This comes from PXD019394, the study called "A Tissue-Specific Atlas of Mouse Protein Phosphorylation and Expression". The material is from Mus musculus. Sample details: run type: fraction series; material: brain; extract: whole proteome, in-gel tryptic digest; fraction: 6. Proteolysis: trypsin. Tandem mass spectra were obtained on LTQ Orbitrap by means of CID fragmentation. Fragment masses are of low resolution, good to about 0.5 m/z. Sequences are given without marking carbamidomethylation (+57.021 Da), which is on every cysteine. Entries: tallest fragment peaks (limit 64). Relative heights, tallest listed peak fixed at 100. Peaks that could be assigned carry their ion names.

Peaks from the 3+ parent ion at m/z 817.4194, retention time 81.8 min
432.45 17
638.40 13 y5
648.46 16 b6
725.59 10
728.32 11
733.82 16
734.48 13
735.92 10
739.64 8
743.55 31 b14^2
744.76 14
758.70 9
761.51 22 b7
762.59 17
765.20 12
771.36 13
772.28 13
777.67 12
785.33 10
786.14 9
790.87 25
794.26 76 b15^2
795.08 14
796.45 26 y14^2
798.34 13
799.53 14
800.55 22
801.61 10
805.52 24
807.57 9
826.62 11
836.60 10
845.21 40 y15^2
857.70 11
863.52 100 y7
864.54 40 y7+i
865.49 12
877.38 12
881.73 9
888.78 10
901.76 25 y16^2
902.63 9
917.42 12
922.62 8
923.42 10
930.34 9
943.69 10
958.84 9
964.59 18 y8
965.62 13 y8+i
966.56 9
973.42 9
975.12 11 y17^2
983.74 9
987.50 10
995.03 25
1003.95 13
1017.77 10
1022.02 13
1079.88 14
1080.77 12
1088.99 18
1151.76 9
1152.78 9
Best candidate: SWGLGFLPQASIDLTPQTFNEK isolated at M+1 (75%); or SWGLGFLPQ(+0.98)ASIDLTPQTFNEK (10%)
From protein: DnaJ homolog subfamily C member 10 (Dnajc10, Q9DC23)
Protein positions: 662-683
Species: Mus musculus
Observed mass: 2449.236 Da (M+1 peak)